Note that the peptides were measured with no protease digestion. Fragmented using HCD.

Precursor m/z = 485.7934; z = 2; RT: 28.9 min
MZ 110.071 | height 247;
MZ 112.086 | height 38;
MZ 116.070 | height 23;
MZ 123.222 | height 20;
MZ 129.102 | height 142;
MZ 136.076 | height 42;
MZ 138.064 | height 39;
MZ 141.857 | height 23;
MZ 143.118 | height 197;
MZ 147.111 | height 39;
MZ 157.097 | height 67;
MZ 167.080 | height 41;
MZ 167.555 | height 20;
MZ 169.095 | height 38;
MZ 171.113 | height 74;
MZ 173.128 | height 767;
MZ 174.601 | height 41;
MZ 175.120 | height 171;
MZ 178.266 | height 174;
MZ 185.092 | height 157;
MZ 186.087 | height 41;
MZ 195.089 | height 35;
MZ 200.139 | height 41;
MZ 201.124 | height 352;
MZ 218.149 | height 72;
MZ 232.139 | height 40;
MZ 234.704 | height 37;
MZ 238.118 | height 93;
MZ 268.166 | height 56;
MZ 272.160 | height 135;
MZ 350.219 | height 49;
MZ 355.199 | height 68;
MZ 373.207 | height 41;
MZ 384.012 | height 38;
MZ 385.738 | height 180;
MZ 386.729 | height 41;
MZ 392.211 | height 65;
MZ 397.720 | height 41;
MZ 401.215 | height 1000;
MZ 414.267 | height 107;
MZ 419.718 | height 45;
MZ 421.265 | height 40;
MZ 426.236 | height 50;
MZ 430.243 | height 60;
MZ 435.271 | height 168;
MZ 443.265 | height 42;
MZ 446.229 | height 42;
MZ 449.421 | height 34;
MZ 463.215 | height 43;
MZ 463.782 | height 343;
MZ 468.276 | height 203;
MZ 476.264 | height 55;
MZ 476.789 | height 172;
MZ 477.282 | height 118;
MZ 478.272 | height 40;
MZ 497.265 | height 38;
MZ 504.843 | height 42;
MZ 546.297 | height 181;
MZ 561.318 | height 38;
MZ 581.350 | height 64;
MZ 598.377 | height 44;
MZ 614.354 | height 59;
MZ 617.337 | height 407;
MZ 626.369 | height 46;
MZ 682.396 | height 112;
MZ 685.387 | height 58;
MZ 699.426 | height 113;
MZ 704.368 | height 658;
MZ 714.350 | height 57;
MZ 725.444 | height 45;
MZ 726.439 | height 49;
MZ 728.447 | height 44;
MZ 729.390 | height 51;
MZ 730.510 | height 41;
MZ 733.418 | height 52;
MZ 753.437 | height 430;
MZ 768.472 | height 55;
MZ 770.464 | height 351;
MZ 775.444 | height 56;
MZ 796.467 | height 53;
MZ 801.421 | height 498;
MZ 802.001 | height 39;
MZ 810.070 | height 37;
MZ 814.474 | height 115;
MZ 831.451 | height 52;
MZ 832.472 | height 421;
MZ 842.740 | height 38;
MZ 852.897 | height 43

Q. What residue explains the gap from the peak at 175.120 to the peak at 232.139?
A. The gap comes to 57.019. The residue that fits is glycine (G), residue mass 57.021.

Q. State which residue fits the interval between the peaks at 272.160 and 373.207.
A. Subtraction gives 101.047, which matches the residue mass of threonine (T) (101.048).

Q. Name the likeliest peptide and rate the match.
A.
1. TVATLPRGR, firm

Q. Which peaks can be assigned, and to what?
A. imm(R-NH3) 112.09 | a2 173.13 | y1 175.12 | b2 201.12 | y2 232.14 | b3 272.16 | y6++ 350.22 | b4-H2O 355.20 | b4 373.21 | y7++ 385.74 | y8++ 435.27 | b5-H2O 468.28 | parent-H2O++ 476.79 | parent-NH3++ 477.28 | y5-NH3 581.35 | y5 598.38 | y6-NH3 682.40 | y6 699.43 | y7-NH3 753.44 | a8 768.47 | y7 770.46 | b8 796.47